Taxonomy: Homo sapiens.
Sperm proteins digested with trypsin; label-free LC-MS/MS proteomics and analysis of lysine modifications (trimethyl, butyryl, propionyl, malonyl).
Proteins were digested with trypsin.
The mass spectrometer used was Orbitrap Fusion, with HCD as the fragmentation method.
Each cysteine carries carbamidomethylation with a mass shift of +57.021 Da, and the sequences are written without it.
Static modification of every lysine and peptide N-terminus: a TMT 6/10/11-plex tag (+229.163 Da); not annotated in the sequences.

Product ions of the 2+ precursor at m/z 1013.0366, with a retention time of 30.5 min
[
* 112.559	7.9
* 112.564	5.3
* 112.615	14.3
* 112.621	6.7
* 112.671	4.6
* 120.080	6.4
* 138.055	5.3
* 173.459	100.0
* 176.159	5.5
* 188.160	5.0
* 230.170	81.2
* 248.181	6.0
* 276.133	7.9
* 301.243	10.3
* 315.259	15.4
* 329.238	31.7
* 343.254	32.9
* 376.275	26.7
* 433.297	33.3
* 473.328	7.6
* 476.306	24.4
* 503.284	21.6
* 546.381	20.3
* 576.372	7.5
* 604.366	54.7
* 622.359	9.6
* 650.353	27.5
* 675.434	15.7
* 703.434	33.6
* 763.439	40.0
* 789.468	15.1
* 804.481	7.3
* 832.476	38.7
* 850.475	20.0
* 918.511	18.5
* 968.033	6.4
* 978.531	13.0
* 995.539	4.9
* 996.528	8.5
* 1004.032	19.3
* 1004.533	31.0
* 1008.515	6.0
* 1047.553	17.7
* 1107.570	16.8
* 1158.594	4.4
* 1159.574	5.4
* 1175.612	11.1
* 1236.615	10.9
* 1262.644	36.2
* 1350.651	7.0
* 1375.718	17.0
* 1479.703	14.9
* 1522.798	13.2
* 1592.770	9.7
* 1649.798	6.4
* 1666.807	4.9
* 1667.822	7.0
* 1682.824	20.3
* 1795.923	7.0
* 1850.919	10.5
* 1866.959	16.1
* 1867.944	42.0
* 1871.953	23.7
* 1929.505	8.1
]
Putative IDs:
1. ICFLSQEENELGK (99%)
Mods: only the fixed ones
Matched intensity: 53%
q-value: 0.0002
Protein: Islet cell autoantigen 1 (ICA1, Q05084)
Species: Homo sapiens
Assignments:
mz,ion
120.080,imm(F)
230.170,whole tag
315.259,a1
343.254,b1
376.275,y1
433.297,y2
503.284,b2
546.381,y3
622.359,a3
650.353,b3
763.439,b4
789.468,y5
850.475,b5
918.511,y6
978.531,b6
1004.032,p-H2O++
1004.533,p-NH3++
1047.553,y7
1107.570,b7
1158.594,y8-NH3
1175.612,y8
1236.615,b8
1262.644,y9
1350.651,b9
1375.718,y10
1479.703,b10
1522.798,y11
1592.770,b11
1649.798,b12
1682.824,y12